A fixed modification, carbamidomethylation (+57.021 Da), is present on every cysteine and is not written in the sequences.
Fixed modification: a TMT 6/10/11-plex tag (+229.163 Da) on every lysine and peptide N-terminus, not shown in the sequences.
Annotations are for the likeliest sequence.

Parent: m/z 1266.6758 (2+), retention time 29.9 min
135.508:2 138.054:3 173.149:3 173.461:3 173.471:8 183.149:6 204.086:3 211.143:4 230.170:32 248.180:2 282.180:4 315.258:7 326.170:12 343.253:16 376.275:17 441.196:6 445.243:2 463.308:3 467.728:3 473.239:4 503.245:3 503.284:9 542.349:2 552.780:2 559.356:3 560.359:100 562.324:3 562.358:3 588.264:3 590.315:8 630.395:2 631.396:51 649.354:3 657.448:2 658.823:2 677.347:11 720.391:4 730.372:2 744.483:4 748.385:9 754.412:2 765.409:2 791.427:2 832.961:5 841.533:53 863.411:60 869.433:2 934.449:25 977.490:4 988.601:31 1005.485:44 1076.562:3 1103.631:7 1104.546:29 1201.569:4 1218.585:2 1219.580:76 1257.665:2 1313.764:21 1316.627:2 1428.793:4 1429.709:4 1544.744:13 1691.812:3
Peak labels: 376.275 y1, 463.308 y2, 560.359 y3, 631.396 y4, 744.483 y5, 841.533 y6, 988.601 y7, 1103.631 y8, 1313.764 y10, 1428.793 y11, 343.253 b1, 503.284 b2, 590.315 b3, 677.347 b4, 748.385 b5, 863.411 b6, 934.449 b7, 1005.485 b8, 1104.546 b9, 1219.580 b10, 1316.627 b11, 1429.709 b12, 1544.744 b13, 1691.812 b14, 542.349 y3-H2O, 730.372 b5-H2O, 1201.569 b10-H2O, 315.258 a1, 562.324 a3, 649.354 a4, 720.391 a5, 977.490 a8, 1076.562 a9, 1257.665 precursor-H2O 2+, 183.149 internal-PI-CO, 211.143 internal-PI, 282.180 internal-PIA, 326.170 internal-DPI, 441.196 internal-DPID, 473.239 internal-PIDF, 230.170 intact tag
Top hit: ICSSADAAVDPIDFPIAPSK (high)
Modified residues: only the fixed ones | Bonds covered: 19 of 19 | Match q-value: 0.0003 | Source protein: acetyl-CoA C-acetyltransferase (CTHT_0034340, G0S665) | Position in protein: 310-329 | Species: Chaetomium thermophilum | Precursor neutral mass: 2531.337 Da | Residues the ladder does not order: none

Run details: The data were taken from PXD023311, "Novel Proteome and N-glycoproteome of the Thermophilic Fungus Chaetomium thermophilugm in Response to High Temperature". Sample source (organism): Thermochaetoides thermophila. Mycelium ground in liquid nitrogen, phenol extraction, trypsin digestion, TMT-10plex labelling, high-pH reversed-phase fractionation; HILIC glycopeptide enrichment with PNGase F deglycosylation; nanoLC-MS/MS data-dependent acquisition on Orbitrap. Sample details: strain: CGMCC 3.17990; material: mycelium; medium: CCM medium; time: 3 days growth; temperature: 30, 50 and 55 °C mixed in one TMT set; fraction: 18. The proteins were cleaved with trypsin. The measurements used Q Exactive Plus as the mass spectrometer and HCD for fragmentation.